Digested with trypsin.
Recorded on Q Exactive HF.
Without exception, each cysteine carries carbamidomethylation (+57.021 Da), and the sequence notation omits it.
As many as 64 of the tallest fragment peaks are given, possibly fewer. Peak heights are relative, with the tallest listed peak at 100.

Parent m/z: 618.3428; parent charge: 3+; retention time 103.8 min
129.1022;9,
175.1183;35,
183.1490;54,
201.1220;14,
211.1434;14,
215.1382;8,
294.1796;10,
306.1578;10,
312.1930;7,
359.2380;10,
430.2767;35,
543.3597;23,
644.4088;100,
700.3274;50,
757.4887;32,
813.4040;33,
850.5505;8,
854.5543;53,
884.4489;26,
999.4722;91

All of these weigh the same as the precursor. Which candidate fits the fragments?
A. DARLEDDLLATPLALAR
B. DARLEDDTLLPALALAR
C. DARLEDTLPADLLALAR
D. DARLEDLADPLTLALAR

D

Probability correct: 99%
Marked peaks:
m/z 175.1183: y1
m/z 183.1490: int(PL-CO)
m/z 211.1434: int(PL)
m/z 215.1382: int(LT)
m/z 294.1796: int(PLT-H2O)
m/z 312.1930: int(PLT)
m/z 359.2380: y3
m/z 430.2767: y4
m/z 543.3597: y5
m/z 644.4088: y6
m/z 700.3274: b6
m/z 757.4887: y7
m/z 813.4040: b7
m/z 854.5543: y8
m/z 884.4489: b8
m/z 999.4722: b9